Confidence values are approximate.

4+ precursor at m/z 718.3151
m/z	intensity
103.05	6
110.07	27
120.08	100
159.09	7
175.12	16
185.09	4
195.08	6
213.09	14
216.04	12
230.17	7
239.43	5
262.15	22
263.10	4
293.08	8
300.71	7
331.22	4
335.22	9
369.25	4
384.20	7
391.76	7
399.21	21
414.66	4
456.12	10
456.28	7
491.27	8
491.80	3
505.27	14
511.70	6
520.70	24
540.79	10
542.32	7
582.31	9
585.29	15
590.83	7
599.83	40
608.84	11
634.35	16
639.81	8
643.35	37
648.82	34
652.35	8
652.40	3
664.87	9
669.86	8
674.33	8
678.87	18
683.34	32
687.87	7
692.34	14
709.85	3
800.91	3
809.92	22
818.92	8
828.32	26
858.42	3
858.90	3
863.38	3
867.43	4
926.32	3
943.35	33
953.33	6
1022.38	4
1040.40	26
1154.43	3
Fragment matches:
imm(H)	110.07
imm(F)	120.08
imm(W)	159.09
y1	175.12
internal PD-CO	185.09
internal PD	213.09
imm(Y(ph))	216.04
whole tag	230.17
y2	262.15
internal FD	263.10
b3²⁺	300.71
b1	331.22
b4-H3PO4²⁺	335.22
b4²⁺	384.20
b5-H3PO4²⁺	391.76
y3	399.21
y5²⁺	414.66
internal PDY[Phospho]	456.12
b6-H3PO4²⁺	456.28
b7-H3PO4²⁺	491.80
b6²⁺	505.27
y7-H2O²⁺	511.70
y7²⁺	520.70
b7²⁺	540.79
b8-H3PO4²⁺	542.32
b8-H2O²⁺	582.31
y4	585.29
b9-H3PO4²⁺	599.83
b9-H2O²⁺	639.81
b10-H3PO4²⁺	643.35
b9²⁺	648.82
b11-H3PO4²⁺	678.87
b10-H2O²⁺	683.34
b10²⁺	692.34
b13-H3PO4²⁺	809.92
y5	828.32
b13²⁺	858.90
y6-NH3	926.32
y6	943.35
y7-H2O	1022.38
y7	1040.40
y8	1154.43
Best candidate: [TMT6plex]-TLRS[Phospho]LEATDSAFDNPDY[Phospho]WHSR
Assignment confidence: very likely, 95%
Monoisotopic mass: 2869.2313 Da | Share of listed intensity explained: 82% | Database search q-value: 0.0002 | Protein match: Receptor tyrosine-protein kinase erbB-3 (ERBB3, P21860) | Protein positions: 1312-1332 | Neutral mass: 2869.231 Da | Residues the ladder does not order: L2-R3, L5-E6, T8-D9, A11-D13

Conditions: organism=Homo sapiens. The study examines tyrosine kinase signaling networks downstream of HER2 inhibition in HER2-positive breast cancer cells, using a HER2-targeting DARPin, to look for a common adaptive response program. Phosphotyrosine peptides were enriched and quantified label-free by LC-MS. Conditions of this sample: material: epithelial cells; health: HER2-positive breast cancer; extract: phosphotyrosine immunoprecipitation and IMAC phosphopeptide enrichment. The digest was prepared with trypsin. Acquired on Q Exactive with HCD.